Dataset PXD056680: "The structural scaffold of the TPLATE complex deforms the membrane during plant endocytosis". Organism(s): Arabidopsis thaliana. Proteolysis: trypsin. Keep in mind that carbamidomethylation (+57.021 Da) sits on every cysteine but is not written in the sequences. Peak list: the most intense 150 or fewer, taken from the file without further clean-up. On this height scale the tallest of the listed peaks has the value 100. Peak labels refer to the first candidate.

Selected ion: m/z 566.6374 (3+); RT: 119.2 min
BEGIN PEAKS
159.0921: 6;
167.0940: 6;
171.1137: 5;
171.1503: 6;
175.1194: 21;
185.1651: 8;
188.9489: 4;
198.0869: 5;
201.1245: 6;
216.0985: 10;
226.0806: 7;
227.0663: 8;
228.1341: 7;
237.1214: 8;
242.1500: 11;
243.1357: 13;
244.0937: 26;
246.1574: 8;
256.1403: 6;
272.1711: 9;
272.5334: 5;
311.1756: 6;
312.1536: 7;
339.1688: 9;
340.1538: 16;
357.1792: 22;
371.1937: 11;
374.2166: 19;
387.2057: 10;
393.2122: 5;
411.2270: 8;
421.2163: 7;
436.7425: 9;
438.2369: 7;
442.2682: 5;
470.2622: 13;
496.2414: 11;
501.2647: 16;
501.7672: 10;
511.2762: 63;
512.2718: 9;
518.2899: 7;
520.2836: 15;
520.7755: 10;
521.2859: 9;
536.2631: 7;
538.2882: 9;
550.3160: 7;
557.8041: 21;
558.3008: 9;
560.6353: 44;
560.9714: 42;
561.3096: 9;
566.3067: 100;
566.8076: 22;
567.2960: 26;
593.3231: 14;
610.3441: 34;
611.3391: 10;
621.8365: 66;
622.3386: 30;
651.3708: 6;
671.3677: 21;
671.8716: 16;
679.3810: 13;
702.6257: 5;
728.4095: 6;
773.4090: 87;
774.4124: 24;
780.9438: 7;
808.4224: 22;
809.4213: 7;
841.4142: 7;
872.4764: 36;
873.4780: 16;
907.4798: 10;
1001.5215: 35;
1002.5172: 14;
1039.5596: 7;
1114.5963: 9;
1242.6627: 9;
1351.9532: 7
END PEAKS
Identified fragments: 175.12 [y(1) +R], 246.16 [y(2) +A], 374.22 [y(3) +Q], 511.28 [y(4) +H], 256.14 [y(4)^2+], 610.34 [y(5) +V], 773.41 [y(6) +Y], 387.21 [y(6)^2+], 872.48 [y(7) +V], 436.74 [y(7)^2+], 1001.52 [y(8) +E], 501.26 [y(8)^2+], 1114.60 [y(9) +L], 557.80 [y(9)^2+], 593.32 [y(10)^2+ +A], 1242.66 [y(11) +G], 621.84 [y(11)^2+], 671.37 [y(12)^2+ +V], 244.09 [b(2) +QD], 357.18 [b(3) +L], 226.08 [b(2)-H2O], 227.07 [b(2)-NH3], 339.17 [b(3)-H2O], 340.15 [b(3)-NH3], 438.24 [b(4)-H2O], 496.24 [b(5)-NH3], 679.38 [b(7)-H2O], 808.42 [b(8)-H2O], 216.10 [a(2)], 560.64 [prec-H2O^3+], 228.13 [VGA internal], 242.15 [GAL internal], 243.14 [LE internal], 371.19 [GALE internal], 501.77 [y(8)^2+ isotope], 558.30 [y(9)^2+ isotope], 560.97 [prec-H2O^3+ isotope], 561.31 [prec-H2O^3+ 2nd isotope], 622.34 [y(11)^2+ isotope], 671.87 [y(12)^2+ isotope], 774.41 [y(6) isotope], 809.42 [b(8)-H2O isotope], 873.48 [y(7) isotope], 1002.52 [y(8) isotope]
Peptide candidates:
1. QDLVGALEVYVHQAR 99%
PTMs: none; Chemical formula: C75H120N22O23; Matched intensity: 69%; Measured neutral mass: 1696.890 Da